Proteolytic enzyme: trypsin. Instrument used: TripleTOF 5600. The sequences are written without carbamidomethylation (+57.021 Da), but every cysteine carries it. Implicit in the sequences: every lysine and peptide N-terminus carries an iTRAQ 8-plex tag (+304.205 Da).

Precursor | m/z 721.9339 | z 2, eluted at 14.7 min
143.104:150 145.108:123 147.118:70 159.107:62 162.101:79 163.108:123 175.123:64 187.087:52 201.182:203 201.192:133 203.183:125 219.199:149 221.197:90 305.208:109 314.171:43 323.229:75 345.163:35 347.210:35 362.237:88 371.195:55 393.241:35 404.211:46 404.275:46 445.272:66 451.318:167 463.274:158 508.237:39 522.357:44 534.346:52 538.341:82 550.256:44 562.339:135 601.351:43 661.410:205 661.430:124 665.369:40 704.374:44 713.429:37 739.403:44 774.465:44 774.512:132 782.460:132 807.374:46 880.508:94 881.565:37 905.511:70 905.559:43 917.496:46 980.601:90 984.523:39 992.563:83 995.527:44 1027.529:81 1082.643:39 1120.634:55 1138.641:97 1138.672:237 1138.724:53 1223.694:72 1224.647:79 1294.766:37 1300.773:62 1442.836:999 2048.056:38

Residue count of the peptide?
Its length is 8 residues.

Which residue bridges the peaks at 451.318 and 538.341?
The match is serine (S): gap 87.023, residue mass 87.032.

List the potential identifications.
GTVVLMSK
Estimated confidence: firm

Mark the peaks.
cleaved tag (305.208), b1 (362.237), b2-H2O (445.272), y1 (451.318), b2 (463.274), a3 (534.346), y2 (538.341), b3 (562.339), b4 (661.410), prec-NH3++ (713.429), b5 (774.512), y4 (782.460), b6 (905.559), y6 (980.601), b7 (992.563)

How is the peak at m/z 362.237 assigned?
Ion: b1. m/z: 362.237. Corresponds to the first residue (G), charge 1+.

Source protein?
Lipoxygenase (DS421_19g647410, A0A6B9V5K7), residues 18 to 25 (other genes whose proteins hold it: 2).

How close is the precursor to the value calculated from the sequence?
The m/z should be 721.9467 in theory, so the error is -17.7 ppm.

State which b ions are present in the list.
b1, b2, b3, b4, b5, b6 and b7.